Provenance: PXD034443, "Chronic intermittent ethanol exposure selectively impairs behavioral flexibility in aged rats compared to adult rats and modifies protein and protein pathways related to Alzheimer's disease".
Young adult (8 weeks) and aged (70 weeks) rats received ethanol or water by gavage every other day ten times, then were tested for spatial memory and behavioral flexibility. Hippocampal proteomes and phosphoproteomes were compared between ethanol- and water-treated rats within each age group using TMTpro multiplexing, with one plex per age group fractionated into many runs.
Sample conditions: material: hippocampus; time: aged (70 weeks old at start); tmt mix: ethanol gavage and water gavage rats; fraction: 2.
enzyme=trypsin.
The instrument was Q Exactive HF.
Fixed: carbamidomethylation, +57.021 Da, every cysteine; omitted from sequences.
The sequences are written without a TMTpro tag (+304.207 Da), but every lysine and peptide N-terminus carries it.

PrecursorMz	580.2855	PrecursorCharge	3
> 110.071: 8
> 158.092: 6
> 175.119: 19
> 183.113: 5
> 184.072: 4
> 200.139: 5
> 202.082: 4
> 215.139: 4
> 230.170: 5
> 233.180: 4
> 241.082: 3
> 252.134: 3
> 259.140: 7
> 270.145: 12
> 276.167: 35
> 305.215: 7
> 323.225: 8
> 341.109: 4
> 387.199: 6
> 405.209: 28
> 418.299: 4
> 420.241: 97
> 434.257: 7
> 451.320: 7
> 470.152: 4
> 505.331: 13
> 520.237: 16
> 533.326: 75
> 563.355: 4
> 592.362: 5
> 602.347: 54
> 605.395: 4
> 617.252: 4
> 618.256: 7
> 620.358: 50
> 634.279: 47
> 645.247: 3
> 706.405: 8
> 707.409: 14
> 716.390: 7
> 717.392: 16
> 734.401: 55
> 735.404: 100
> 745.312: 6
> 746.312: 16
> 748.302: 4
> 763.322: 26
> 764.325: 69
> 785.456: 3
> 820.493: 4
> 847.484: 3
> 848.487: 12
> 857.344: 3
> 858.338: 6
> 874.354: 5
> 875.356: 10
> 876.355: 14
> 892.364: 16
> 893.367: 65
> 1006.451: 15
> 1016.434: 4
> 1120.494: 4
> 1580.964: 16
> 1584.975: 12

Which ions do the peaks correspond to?
ion	m/z
b1	420.241
b2	533.326
b4	734.401
b3-18	602.347
b3	620.358
y5	634.279
y2	276.167
y3	405.209
y6	763.322
y1	175.119
y4	520.237
y7	892.364
a2	505.331
a4	706.405
cleaved tag	305.215
y2-17	259.140
b4-18	716.390
y6-18	745.312
y1-17	158.092
y3-18	387.199
a3	592.362
y7-18	874.354
int. SN	202.082
int. SN-18	184.072
y5-17	617.252
b5	847.484

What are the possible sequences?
{"DISNLEENDETR": 0.99}

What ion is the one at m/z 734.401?
m/z 734.401 is due to b4, that is, the first 4 residues (DISN), charge 1+.